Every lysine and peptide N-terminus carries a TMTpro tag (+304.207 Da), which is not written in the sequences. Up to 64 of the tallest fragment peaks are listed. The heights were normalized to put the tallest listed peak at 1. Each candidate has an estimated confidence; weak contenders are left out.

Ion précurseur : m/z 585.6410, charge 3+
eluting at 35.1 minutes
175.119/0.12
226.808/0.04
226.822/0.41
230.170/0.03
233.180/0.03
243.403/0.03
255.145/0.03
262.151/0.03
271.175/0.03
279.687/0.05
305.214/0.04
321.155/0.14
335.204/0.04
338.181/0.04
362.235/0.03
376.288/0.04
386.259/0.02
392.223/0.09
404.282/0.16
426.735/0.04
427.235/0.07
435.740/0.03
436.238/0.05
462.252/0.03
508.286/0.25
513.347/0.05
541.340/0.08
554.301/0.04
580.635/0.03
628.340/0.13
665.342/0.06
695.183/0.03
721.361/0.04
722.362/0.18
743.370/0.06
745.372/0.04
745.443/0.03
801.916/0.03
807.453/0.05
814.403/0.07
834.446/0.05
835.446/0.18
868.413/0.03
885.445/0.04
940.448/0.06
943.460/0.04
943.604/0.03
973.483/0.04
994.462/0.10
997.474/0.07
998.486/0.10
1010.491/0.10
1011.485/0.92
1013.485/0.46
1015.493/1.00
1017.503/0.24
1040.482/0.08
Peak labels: y1 +R 175.119 | y6 628.340 | y7 +N(deam) 743.370 | y8 +A 814.403 | y9 +A 885.445 | b1 +V 404.282 | b2 +H 541.340 | b2^2 271.175 | b3^2 +Q 335.204 | b4^2 +N 392.223 | b5^2 +S 435.740 | y2-NH3 255.145 | y9-NH3 868.413 | b5-H2O^2 426.735 | b6-H2O^2 462.252 | a1 376.288 | a2 513.347 | tag ion 305.214
Candidates, best first:
#1 VHQNSAAN(deam)GGELPR (99%)
Elemental formula: C67[13C]7H120N22[15N]2O25
Monoisotopic mass: 1753.9032 Da
Precursor error: -1.2 ppm
Bonds covered: 9 of 13
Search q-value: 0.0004
Protein's organism: Bdellovibrio bacteriovorus
Order not shown by the fragments: G9-P13

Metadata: The proteins had been digested by trypsin. The measurements were made on Orbitrap Fusion Lumos.